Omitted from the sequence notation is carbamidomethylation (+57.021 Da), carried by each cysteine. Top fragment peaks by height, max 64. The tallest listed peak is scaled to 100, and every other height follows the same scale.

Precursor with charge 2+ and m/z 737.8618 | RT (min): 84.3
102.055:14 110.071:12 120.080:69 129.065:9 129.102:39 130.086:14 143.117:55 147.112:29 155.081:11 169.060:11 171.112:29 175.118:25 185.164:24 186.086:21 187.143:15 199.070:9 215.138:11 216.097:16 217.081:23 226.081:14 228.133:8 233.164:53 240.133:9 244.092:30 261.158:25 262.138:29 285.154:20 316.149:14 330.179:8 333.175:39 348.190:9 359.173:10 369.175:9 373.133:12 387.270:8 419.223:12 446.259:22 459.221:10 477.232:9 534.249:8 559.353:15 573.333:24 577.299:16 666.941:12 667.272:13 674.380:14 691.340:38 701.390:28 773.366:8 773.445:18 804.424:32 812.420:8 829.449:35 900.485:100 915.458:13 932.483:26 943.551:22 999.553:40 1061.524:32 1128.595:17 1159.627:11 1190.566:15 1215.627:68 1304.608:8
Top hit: GLNEEQLNMLADK
Estimated confidence: 99%
Other contenders: none close
Chemical formula: C61H103N17O23S
Calculated mass: 1473.7133 Da
Precursor error: -2.9 ppm
Residues the ladder does not order: G1-L2
Annotated peaks: [(147.112, "y1"), (262.138, "y2"), (333.175, "y3"), (446.259, "y4"), (577.299, "y5"), (691.340, "y6"), (804.424, "y7"), (932.483, "y8"), (1061.524, "y9"), (1190.566, "y10"), (1304.608, "y11"), (171.112, "b2"), (285.154, "b3"), (129.102, "y1-H2O"), (130.086, "y1-NH3"), (316.149, "y3-NH3"), (915.458, "y8-NH3"), (143.117, "a2"), (359.173, "int(LNM)"), (373.133, "int(NEE)"), (102.055, "imm E")]
Probably co-isolated: GQESEGLVDASIIR, 2+, precursor 737.38. Ions: y1 175.118, b2 186.086, y5 559.353, y6 674.380, y7 773.445, y9 943.551, y11 1159.627

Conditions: Biological source: Sparus aurata. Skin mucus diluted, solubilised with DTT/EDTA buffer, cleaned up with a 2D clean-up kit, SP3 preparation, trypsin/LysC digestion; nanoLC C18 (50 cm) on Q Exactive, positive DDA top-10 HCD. Recorded for this sample: material: skin mucus; treatment: hypoxia. Enzymatic digestion was performed using trypsin. MS used: Q Exactive.